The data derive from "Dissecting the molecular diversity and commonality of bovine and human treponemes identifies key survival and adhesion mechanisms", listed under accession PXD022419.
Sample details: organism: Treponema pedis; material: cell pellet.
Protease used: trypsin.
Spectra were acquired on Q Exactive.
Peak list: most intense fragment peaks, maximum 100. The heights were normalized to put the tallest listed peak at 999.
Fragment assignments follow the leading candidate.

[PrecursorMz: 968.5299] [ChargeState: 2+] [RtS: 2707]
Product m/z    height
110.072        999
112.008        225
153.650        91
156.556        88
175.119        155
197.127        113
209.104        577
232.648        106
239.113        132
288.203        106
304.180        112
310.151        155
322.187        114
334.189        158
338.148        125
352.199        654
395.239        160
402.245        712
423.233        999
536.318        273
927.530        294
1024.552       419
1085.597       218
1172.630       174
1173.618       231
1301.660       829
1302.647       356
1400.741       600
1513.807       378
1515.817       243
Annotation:
ion	m/z
y1 +R	175.119
y2 +L	288.203
y3 +N	402.245
y8	927.530
y10 +GT	1085.597
y11 +S	1172.630
y12 +E	1301.660
y13 +V	1400.741
y14 +L	1513.807
b3 +ITH	352.199
b4 +A	423.233
b5 +L	536.318
b2-H2O	197.127
b3-H2O	334.189
a4	395.239
internal HA	209.104
internal TH	239.113
internal THA	310.151
internal HAL	322.187
imm(H)	110.072
Candidate sequences:
* ITHALVESGTPLTVDNLR	0.99
Modified residues: none
Formula: C84H142N24O28
Precursor mass error: +1.4 ppm
Matched intensity: 80%
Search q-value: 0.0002
Protein match: Oligopeptidase F (pepF, S5ZZB5)
Protein positions: 478-495
Residues the ladder does not order: I1-H3, G9-T10, P11-D15